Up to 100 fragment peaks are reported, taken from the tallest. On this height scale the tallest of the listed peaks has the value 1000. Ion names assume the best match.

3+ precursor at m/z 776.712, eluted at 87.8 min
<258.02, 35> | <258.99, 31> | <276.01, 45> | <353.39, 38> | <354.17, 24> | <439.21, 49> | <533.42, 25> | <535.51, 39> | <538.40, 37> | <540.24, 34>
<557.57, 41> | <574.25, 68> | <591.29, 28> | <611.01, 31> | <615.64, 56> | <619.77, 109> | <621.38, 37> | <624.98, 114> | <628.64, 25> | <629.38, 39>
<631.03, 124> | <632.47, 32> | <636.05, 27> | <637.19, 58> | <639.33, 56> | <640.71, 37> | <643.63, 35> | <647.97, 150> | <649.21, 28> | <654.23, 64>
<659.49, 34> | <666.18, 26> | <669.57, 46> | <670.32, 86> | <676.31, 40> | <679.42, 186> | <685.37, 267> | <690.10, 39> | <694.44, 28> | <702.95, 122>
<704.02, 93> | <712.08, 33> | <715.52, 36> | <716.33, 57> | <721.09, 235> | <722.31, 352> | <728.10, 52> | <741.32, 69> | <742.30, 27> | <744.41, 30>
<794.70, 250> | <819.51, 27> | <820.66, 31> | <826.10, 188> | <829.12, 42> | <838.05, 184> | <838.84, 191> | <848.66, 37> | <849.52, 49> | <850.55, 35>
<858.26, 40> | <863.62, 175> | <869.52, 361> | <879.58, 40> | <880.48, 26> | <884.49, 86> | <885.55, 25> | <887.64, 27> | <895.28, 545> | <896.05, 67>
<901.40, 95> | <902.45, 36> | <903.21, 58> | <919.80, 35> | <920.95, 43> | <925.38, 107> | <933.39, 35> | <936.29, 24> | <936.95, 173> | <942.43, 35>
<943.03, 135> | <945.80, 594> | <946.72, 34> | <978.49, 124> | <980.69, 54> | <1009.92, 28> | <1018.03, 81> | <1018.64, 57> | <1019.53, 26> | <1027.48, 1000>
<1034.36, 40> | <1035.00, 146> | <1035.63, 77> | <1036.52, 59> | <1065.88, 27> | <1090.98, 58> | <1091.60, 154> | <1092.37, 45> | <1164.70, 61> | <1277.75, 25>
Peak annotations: 276.01 is y_2, 439.21 is y_3, 631.03 is y_10^2, 654.23 is y_5, 670.32 is b_6, 685.37 is b_18^3, 721.09 is b_13^2, 741.32 is y_6, 742.30 is y_6 isotope, 794.70 is b_14^2, 838.05 is b_15^2, 884.49 is b_8, 885.55 is b_8 isotope, 895.28 is b_16^2, 936.95 is b_17-NH3^2 or b_17-H2O^2, 945.80 is b_17^2, 1018.03 is b_18-H2O^2, 1027.48 is b_18^2
Proposed peptide: RATNNLVDLATDRFSNTYQE (confidence 99%)
Molecular formula: C98H154N30O36 | Intensity explained: 42% | Bonds covered: 9 of 19 | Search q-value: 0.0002 | Protein: Protein sey1 (sey1, Q9UTE0) | Position in protein: 712-731 | Organism: Schizosaccharomyces pombe | Observed mass: 2327.114 Da | Order taken from the database: R1-L6, V7-D8, L9-A10, T11-R13, Q19-E20

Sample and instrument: Derived from Schizosaccharomyces pombe OY26. The study compares proteases alternative to trypsin (elastase, AspN, GluC, chymotrypsin, proteinase K), alone or in sequential digestion with trypsin, for protein identification and sequence coverage in fission yeast whole cell lysates. The runs deposited here are replicate digests of one lysate with AspN or GluC. The protease used was Glu-C. Spectra were recorded on LTQ Orbitrap Elite using CID fragmentation. Fragment tolerance: 0.5 m/z.